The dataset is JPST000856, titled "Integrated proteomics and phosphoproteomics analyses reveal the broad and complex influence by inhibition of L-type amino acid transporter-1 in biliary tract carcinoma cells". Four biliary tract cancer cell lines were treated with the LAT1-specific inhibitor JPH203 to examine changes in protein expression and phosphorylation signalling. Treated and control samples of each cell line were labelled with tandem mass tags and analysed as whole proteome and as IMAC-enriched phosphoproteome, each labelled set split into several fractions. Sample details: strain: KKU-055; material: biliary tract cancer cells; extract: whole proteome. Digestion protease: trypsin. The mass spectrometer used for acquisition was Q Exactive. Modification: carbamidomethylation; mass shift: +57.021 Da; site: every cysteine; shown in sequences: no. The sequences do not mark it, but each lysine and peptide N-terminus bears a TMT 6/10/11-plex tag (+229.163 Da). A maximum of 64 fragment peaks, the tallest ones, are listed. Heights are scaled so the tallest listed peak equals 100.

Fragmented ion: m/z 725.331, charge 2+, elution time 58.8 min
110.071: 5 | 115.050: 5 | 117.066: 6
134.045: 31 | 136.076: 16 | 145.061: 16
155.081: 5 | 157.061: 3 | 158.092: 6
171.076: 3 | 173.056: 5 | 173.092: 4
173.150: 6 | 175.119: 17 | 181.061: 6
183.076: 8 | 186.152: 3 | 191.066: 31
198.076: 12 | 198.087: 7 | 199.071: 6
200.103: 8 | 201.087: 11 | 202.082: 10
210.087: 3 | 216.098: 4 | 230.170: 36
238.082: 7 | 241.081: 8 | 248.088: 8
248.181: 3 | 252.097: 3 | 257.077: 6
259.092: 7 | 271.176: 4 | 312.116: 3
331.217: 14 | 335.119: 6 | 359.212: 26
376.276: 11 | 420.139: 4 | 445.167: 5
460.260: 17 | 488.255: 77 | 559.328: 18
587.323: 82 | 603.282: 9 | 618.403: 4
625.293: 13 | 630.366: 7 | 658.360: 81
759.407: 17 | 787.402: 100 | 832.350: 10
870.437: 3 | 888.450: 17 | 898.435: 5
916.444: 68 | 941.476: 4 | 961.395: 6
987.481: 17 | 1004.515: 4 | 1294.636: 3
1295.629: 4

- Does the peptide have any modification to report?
  No, nothing to report.

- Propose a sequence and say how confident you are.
  EEVAEEAQSGGD
Certainty: firm, 99%

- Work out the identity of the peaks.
  115.050 -> internal-GG, 117.066 -> internal-SG-CO, 134.045 -> y1, 145.061 -> internal-SG, 173.056 -> y2-H2O, 173.092 -> internal-AE-CO, 183.076 -> internal-AE-H2O, 191.066 -> y2, 198.087 -> internal-QS-H2O, 200.103 -> internal-AQ, 201.087 -> internal-AE, 202.082 -> internal-SGG, 216.098 -> internal-QS, 230.170 -> cleaved tag, 241.081 -> internal-EE-H2O, 248.088 -> y3, 259.092 -> internal-EE, 331.217 -> a1, 335.119 -> y4, 359.212 -> b1, 445.167 -> y5-H2O, 460.260 -> a2, 488.255 -> b2, 559.328 -> a3, 587.323 -> b3, 630.366 -> a4, 658.360 -> b4, 759.407 -> a5, 787.402 -> b5, 888.450 -> a6, 898.435 -> b6-H2O, 916.444 -> b6, 987.481 -> b7

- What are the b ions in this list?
  b1, b2, b3, b4, b5, b6 and b7.

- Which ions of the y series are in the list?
  y1, y2, y3 and y4.